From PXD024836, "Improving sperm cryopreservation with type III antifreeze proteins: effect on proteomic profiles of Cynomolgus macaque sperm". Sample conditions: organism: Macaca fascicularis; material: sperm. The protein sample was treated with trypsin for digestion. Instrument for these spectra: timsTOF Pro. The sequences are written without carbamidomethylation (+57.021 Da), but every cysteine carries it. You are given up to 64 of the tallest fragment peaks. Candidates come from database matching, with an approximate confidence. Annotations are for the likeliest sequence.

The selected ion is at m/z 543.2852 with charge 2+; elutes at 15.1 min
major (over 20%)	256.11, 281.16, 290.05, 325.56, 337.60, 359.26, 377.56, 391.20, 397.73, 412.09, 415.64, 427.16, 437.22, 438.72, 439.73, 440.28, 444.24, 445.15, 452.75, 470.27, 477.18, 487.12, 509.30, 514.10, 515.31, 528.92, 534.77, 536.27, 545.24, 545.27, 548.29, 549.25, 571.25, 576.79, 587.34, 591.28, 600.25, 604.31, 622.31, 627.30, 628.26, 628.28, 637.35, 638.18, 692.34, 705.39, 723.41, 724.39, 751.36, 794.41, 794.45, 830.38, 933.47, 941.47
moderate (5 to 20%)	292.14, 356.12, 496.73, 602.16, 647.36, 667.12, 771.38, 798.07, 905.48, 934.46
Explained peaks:
* 397.73 = y8²⁺
* 440.28 = y4-H2O
* 452.75 = y9-H2O²⁺
* 515.31 = y5
* 534.77 = prec-NH3²⁺
* 571.25 = b5
* 628.28 = b6
* 705.39 = y7-H2O
* 723.41 = y7
* 794.45 = y8
* 905.48 = y9-NH3
Top candidate: YQAHAGPITK
Estimated probability: 0.60